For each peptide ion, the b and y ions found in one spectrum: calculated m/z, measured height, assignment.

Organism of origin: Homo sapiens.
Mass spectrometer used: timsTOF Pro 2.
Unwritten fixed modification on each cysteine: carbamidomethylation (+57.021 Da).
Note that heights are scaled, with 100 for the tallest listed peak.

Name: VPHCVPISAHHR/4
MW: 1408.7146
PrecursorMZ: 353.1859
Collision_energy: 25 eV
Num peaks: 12
260.641 45 y4(2+)
312.178 43 y2
409.225 30 y7(2+)
449.237 24 y3
494.218 22 b4
520.274 39 y4
593.286 38 b5
607.304 71 y10(2+)
607.306 100 y5
720.390 57 y6
817.443 25 y7
916.511 18 y8

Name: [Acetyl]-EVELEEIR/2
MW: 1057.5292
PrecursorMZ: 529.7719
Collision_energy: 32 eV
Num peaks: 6
288.203 78 y2
546.288 36 y4
642.298 77 b5
659.372 100 y5
771.341 30 b6
884.425 53 b7

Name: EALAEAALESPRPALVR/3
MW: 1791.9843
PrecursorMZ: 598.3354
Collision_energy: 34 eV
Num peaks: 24
201.087 9 b2
314.171 10 b3
385.208 6 b4
387.271 6 y3
404.761 7 y7(2+)
448.277 22 y8(2+)
512.799 4 y9(2+)
514.251 4 b5
555.361 20 y5
569.341 18 y10(2+)
585.288 6 b6
604.859 42 y11(2+)
640.378 67 y12(2+)
656.325 3 b7
668.349 4 b13(2+)
704.899 99 y13(2+)
711.462 4 y6
740.418 100 y14(2+)
796.960 49 y15(2+)
808.515 3 y7
832.478 8 y16(2+)
895.547 3 y8
1024.590 4 y9
1137.674 4 y10

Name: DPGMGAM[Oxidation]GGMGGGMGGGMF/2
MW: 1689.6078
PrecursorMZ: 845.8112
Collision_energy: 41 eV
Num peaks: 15
354.148 61 y3
401.149 71 b4
468.191 24 y5
529.208 100 b6
599.232 84 y6
676.243 59 b7
713.275 21 y8
770.296 51 y9
790.286 52 b9
921.326 88 b10
978.348 54 b11
1035.369 30 b12
1092.391 43 b13
1223.431 38 b14
1394.496 27 b17

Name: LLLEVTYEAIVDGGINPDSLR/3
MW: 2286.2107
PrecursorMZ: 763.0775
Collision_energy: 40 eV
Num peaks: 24
288.203 55 y2
340.259 28 b3
375.235 37 y3
407.725 42 y7(2+)
469.302 28 b4
490.262 36 y4
568.370 27 b5
571.794 40 y11(2+)
587.315 80 y5
669.418 52 b6
701.358 100 y6
814.442 30 y7
832.482 35 b7
871.463 35 y8
928.485 70 y9
961.524 32 b8
1031.029 28 y19(2+)
1032.561 35 b9
1043.512 85 y10
1142.580 22 y11
1145.645 16 b10
1255.664 36 y12
1326.701 4 y13
1455.744 10 y14

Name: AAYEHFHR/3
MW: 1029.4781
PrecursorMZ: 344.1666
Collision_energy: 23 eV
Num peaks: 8
298.656 77 y4(2+)
312.178 69 y2
444.709 33 y6(2+)
459.246 27 y3
480.228 86 y7(2+)
596.305 100 y4
725.348 88 y5
888.411 67 y6